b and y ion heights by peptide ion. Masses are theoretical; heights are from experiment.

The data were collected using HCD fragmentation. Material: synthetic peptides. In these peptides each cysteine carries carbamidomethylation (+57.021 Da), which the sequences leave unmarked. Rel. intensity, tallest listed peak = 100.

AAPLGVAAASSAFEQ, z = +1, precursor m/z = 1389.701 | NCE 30
147.0764|9 y1
240.1343|7 b3
276.1190|7 y2
353.2183|5 b4
410.2398|21 b5
423.1874|15 y3
494.2245|7 y4
509.3082|99 b6
580.3453|100 b7
581.2566|3 y5
651.3824|75 b8
668.2886|3 y6
722.4196|49 b9
739.3257|8 y7
809.4516|19 b10
810.3629|8 y8
881.4000|5 y9
896.4836|8 b11
967.5208|7 b12
1114.5891|5 b13
1243.6317|2 b14
1247.6266|18 y13

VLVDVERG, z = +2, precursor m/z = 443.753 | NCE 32
213.1598|29 b2
232.1404|6 y2
361.1830|4 y3
460.2514|40 y4
575.2784|56 y5
674.3468|100 y6
787.4308|20 y7

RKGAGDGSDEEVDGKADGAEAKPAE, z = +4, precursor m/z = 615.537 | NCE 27
148.0604|22 y1
293.1588|78 b6 2+
316.1503|89 y3
422.6990|56 b9 2+
487.2203|56 b10 2+
515.2824|33 y5
551.7416|78 b11 2+
563.2554|22 b17 3+
572.2856|56 y12 2+
585.3104|22 b6
601.2758|33 b12 2+
629.7991|78 y13 2+
642.3318|11 b7
644.3250|33 y6
658.7893|44 b13 2+
679.3333|100 y14 2+
743.8546|67 y15 2+
772.3835|22 y8
808.3759|33 y16 2+
844.3907|22 b9
865.8894|22 y17 2+
887.4105|22 y9
937.9161|33 y19 2+
958.4476|22 y10
973.4333|22 b10
1008.4487|11 b21 2+

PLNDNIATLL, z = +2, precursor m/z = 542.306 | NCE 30
132.1019|85 y1
211.1441|8 b2
245.1860|100 y2
325.1870|19 b3
346.2336|8 y3
440.2140|35 b4
554.2569|63 b5
667.3409|80 b6
738.3781|35 b7
839.4258|43 b8

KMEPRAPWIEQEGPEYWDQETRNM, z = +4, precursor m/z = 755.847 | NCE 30
150.0583|13 y1
260.1427|4 b2
264.1013|19 y2
389.1853|12 b3
389.6793|4 y6 2+
420.2024|23 y3
447.1927|7 y7 2+
456.2361|1 b11 3+
498.7578|6 b8 2+
499.2502|5 b12 3+
518.2574|3 b13 3+
521.2501|61 y4
540.2324|11 y8 2+
555.2999|15 b9 2+
593.6225|4 b15 3+
619.8212|20 b10 2+
621.7640|4 y9 2+
642.3392|2 b5
647.9770|1 b16 3+
650.2927|49 y5
683.8505|25 b11 2+
710.0034|1 b17 3+
713.3763|5 b6
748.3718|37 b12 2+
776.8824|80 b13 2+
778.3512|62 y6
825.4089|7 b14 2+
889.9302|100 b15 2+
893.3782|87 y7
919.7624|3 b22 3+
957.7767|2 b23 3+
971.4618|57 b16 2+
996.5084|4 b8
1064.5015|5 b17 2+
1079.4575|35 y8
1109.5924|9 b9
1122.0149|9 b18 2+
1238.6350|8 b10
1242.5208|12 y9
1366.6936|4 b11
1371.5634|2 y10
1495.7362|5 b12
1552.7577|2 b13

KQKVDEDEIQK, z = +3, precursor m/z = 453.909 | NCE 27
147.1128|97 y1
242.6657|8 b4 2+
257.1608|33 b2
275.1714|33 y2
300.1792|53 b5 2+
364.7005|6 b6 2+
385.2558|8 b3
388.2554|37 y3
422.2140|37 b7 2+
438.7009|5 y7 2+
484.3242|11 b4
486.7353|56 b8 2+
517.2980|47 y4
543.2773|53 b9 2+
552.2826|34 y9 2+
607.3066|100 b10 2+
616.3119|78 y10 2+
632.3250|69 y5
728.3937|9 b6
761.3676|64 y6
843.4207|6 b7
876.3945|37 y7
972.4633|37 b8
975.4630|19 y8
1085.5474|25 b9

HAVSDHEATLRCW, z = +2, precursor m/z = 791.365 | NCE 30
205.0972|1 y1
209.1033|100 b2
308.1717|30 b3
365.1278|6 y2
395.2037|6 b4
510.2307|31 b5
521.2289|7 y3
536.7533|5 y8 2+
594.2667|2 y9 2+
609.3047|9 b11 2+
634.3130|7 y4
637.7828|9 y10 2+
647.2896|7 b6
687.3170|28 y11 2+
689.3201|8 b12 2+
722.8355|37 y12 2+
735.3607|8 y5
776.3322|12 b7
806.3978|26 y6
847.3693|4 b8
935.4404|18 y7
948.4170|2 b9
1061.5011|2 b10
1072.4993|44 y8
1187.5262|12 y9
1217.6022|1 b11
1274.5582|41 y10
1373.6267|38 y11
1444.6638|12 y12